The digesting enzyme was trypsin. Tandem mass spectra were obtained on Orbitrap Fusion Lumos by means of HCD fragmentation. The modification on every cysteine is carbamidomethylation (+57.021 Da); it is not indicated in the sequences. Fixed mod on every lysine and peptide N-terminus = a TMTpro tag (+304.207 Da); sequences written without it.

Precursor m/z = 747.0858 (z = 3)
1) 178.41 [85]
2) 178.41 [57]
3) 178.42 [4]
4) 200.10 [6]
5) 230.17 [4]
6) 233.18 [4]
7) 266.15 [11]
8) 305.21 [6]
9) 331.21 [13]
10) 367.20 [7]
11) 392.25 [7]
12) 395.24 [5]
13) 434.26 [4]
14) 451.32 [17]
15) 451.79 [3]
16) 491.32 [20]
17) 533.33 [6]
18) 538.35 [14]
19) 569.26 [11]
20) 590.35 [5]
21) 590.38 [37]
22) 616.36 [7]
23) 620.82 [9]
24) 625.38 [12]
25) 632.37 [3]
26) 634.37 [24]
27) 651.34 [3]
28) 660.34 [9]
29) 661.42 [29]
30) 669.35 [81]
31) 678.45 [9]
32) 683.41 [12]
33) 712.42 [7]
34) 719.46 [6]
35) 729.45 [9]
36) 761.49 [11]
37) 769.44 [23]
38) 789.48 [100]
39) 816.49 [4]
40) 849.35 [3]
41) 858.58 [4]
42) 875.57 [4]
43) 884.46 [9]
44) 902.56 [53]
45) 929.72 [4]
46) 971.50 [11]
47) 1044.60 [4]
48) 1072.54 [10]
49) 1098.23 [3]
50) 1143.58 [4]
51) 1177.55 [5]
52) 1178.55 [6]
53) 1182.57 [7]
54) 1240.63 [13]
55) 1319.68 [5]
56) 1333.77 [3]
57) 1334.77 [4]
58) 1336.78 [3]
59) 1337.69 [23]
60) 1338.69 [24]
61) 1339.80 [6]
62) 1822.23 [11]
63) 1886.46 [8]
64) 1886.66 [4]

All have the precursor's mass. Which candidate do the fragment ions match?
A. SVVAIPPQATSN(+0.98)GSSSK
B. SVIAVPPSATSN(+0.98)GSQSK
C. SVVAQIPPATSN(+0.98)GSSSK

C fits best.

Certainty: very high
Assigned peaks: 451.32 (y1), 538.35 (y2), 625.38 (y3), 712.42 (y4), 769.44 (y5), 884.46 (y6), 971.50 (y7), 1072.54 (y8), 1143.58 (y9), 1240.63 (y10), 620.82 (y10(2+)), 1337.69 (y11), 669.35 (y11(2+)), 392.25 (b1), 491.32 (b2), 590.38 (b3), 661.42 (b4), 789.48 (b5), 902.56 (b6), 1319.68 (y11-H2O), 660.34 (y11-H2O(2+)), 761.49 (a5), 200.10 (int AQ), 266.15 (int PPA), 367.20 (int PPAT), 569.26 (int PPATSN(+0.98)), 305.21 (tag ion), 1338.69 (y11 isotope)